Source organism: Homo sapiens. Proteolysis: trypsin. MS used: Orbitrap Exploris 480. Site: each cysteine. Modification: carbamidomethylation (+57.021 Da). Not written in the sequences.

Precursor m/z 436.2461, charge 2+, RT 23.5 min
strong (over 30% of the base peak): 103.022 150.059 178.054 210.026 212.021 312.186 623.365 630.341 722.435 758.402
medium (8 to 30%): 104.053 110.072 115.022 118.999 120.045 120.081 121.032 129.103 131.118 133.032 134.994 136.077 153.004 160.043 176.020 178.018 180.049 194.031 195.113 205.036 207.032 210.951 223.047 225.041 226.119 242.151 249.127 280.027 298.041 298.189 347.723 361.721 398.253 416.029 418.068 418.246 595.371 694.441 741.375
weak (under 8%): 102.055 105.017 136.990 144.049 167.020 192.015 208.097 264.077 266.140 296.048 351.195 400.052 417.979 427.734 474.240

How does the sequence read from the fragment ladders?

Precursor m/z 436.2461, charge 2+, neutral mass 870.478 Da.

Start at 19.018 (water plus a proton) and follow the y series from the C-terminus:
y1 150.059: +131.041 = M
y2 249.127: +99.068 = V
y4 474.240: +225.113 = possibly P + Q (order not shown)
y5 630.341: +156.101 = R
y6 758.402: +128.061 = Q
What remains between the final y ion and the whole peptide (MH+)? 113.08 = L/I

b series, read from the N-terminus, starting from a proton (1.007):
b2 242.151: +241.144 = possibly L/I + Q (order not shown)
b3 398.253: +156.102 = R
b5 623.365: +225.112 = possibly P + Q (order not shown)
b6 722.435: +99.070 = V
Remainder from the last b ion to MH+ minus water: 131.04 = M

Together the steps give LQR<gap 225.112>VM, with each open stretch written as its mass. Mass does not tell L from I, so L stands for either.

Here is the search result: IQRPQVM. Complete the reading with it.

PQ accounts for the 225.112 gap (calc. 225.111).
Peptide mass: 870.475 Da (calculated).

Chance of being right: 0.95
Ion assignments: 758.402 = y6, 623.365 = b5, 630.341 = y5, 312.186 = b5++, 150.059 = y1, 722.435 = b6, 694.441 = a6, 741.375 = y6-NH3, 104.053 = imm M, 398.253 = b3, 361.721 = b6++, 249.127 = y2, 242.151 = b2, 595.371 = a5, 427.734 = precursor-NH3++, 474.240 = y4